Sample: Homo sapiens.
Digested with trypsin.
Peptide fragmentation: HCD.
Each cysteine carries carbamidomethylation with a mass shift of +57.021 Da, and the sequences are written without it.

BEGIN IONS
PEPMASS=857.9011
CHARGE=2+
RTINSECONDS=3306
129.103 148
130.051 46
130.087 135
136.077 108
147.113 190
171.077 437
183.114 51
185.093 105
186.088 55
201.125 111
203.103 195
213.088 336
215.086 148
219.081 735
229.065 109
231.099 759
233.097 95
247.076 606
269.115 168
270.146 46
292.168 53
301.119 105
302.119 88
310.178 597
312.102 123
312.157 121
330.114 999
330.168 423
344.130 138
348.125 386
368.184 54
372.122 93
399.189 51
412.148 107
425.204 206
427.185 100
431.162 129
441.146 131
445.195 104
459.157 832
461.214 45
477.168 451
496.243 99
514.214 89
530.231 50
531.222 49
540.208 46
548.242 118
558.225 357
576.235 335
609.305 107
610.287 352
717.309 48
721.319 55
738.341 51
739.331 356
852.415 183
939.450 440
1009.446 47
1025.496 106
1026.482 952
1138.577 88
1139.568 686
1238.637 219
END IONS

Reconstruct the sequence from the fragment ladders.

A precursor at m/z 857.9011 with charge 2+ means a neutral mass of 1713.788 Da.

y ions read from the C-terminal end; the starting point is water plus a proton (19.018):
y1 147.113: +128.095 = K
y2 310.178: +163.065 = Y
y3 425.204: +115.026 = a mass that would fit D
y4 496.243: +71.039 = A
y5 610.287: +114.044 = N
y6 739.331: +129.044 = E
y7 852.415: +113.084 = L/I
y8 939.450: +87.035 = S
y9 1026.482: +87.032 = S
y10 1139.568: +113.086 = L/I
y11 1238.637: +99.069 = V
Spacing between the final y ion and MH+: 476.16 = an unassigned stretch

b series | from N-terminus | start H+ (1.007):
b2 247.076: +246.069 = maybe D + M; order not shown
b3 348.125: +101.049 = T
b4 477.168: +129.043 = E
b5 576.235: +99.067 = V

The steps fix [246.069]TEVLSSLENA[115.026]YK, where a mass stands for residues that they leave open. Each L may be isoleucine.

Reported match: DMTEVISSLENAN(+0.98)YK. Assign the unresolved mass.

246.069: DM, 246.067 by calculation
115.026: N(+0.98), 115.027 by calculation
Peptide mass: 1713.777 Da (calculated).

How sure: very high, 99%
Explained peaks:
147.113 y1
310.178 y2
425.204 y3
496.243 y4
610.287 y5
739.331 y6
852.415 y7
939.450 y8
1026.482 y9
1139.568 y10
1238.637 y11
247.076 b2
348.125 b3
477.168 b4
576.235 b5
129.103 y1-H2O
130.087 y1-NH3
292.168 y2-H2O
721.319 y6-H2O
1009.446 y9-NH3
229.065 b2-H2O
330.114 b3-H2O
459.157 b4-H2O
558.225 b5-H2O
219.081 a2
548.242 a5
183.114 IS-H2O internal
186.088 NA internal
201.125 IS internal
203.103 TE-CO internal
213.088 TE-H2O internal
215.086 MT-H2O internal
231.099 TE internal
233.097 MT internal
312.157 TEV-H2O internal
330.168 TEV internal
136.077 imm. Y